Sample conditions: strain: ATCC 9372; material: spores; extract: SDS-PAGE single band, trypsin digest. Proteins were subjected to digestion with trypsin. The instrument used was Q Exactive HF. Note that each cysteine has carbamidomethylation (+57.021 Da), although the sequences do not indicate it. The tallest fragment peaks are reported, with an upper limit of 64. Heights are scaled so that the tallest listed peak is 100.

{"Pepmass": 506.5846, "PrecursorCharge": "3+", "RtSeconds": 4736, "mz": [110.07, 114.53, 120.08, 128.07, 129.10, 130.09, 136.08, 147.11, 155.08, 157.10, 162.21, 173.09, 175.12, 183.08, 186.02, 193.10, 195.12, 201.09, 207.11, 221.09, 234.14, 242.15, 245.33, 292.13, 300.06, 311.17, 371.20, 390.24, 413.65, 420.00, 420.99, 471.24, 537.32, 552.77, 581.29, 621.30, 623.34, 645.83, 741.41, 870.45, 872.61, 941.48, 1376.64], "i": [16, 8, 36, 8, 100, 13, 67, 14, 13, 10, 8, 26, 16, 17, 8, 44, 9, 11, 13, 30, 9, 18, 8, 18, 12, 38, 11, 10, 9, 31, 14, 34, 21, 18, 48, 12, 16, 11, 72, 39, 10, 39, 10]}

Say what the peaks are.
129.10  internal-GV-28
741.41  y6
136.08  imm(Y)
581.29  y10^2
193.10  internal-GY-28
941.48  y8
870.45  y7
120.08  imm(F)
471.24  y8^2
221.09  internal-GY
173.09  a2
537.32  y4
292.13  internal-GYA
552.77  y9^2
183.08  b2-18
175.12  y1
371.20  y6^2
201.09  b2
390.24  y3
157.10  internal-GV

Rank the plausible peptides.
EAGVGYAEGFFSKR, very high

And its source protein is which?
Bacillithiol biosynthesis deacetylase BshB1 (BATR1942_09100, A0ABM5LY09), residues 210 to 223.

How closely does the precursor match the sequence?
The computed m/z is 506.5843; the error is therefore +0.6 ppm.